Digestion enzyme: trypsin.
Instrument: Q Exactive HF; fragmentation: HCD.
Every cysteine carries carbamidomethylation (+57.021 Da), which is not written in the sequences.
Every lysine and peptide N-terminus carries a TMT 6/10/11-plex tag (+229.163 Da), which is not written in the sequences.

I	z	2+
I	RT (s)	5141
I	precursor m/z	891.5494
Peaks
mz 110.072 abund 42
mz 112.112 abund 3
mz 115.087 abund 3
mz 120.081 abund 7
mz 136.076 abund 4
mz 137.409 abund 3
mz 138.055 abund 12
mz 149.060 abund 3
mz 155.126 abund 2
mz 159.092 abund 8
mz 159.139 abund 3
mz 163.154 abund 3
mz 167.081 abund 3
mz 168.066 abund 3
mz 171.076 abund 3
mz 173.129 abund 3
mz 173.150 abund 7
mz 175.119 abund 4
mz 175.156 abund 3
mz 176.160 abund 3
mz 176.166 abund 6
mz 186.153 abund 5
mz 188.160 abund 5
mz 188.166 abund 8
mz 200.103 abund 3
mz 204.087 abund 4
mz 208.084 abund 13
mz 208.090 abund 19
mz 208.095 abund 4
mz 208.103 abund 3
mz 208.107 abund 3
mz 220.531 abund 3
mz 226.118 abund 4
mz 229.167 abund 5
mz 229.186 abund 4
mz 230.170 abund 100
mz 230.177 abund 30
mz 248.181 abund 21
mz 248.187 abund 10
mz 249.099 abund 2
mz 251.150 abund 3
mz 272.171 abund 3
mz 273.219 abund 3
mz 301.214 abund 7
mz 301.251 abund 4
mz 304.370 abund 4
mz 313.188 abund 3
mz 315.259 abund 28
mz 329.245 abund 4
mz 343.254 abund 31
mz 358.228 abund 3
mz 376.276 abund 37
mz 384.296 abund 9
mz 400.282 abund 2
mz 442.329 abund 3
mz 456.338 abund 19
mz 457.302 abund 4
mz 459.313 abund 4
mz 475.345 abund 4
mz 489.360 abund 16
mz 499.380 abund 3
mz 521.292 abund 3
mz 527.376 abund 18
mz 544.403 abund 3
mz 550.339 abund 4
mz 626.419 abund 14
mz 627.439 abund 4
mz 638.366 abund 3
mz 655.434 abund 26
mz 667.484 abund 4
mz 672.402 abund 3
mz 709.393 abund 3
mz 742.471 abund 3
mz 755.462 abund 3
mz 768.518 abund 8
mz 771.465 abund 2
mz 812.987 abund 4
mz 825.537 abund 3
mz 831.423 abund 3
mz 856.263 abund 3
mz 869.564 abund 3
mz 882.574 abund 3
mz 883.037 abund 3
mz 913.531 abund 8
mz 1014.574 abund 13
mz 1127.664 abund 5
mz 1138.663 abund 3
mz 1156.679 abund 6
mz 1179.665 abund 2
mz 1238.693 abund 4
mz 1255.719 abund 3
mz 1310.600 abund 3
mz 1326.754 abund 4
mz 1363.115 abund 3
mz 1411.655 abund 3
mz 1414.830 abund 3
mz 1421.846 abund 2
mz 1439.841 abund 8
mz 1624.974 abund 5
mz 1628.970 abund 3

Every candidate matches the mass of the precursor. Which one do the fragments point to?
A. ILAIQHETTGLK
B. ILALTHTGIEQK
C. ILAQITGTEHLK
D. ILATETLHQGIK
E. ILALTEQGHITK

The answer is C, ILAQITGTEHLK.

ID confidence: near certain
Explained peaks: 230.170 is whole tag | 110.072 is imm. H | 376.276 is y1 | 343.254 is b1 | 315.259 is a1 | 655.434 is b4 | 456.338 is b2 | 527.376 is b3 | 489.360 is y2 | 626.419 is y3 | 1014.574 is y7 | 768.518 is b5 | 913.531 is y6 | 1439.841 is y11 | 1156.679 is b9 | 1127.664 is y8 | 1326.754 is y10 | 627.439 is a4 | 1238.693 is y9-17 | 499.380 is a3 | 869.564 is b6 | 313.188 is int. LAQ | 1255.719 is y9 | 200.103 is int. AQ | 883.037 is precursor-17^2 | 251.150 is int. HL | 755.462 is y4 | 1138.663 is b9-18 | 638.366 is b10-18^2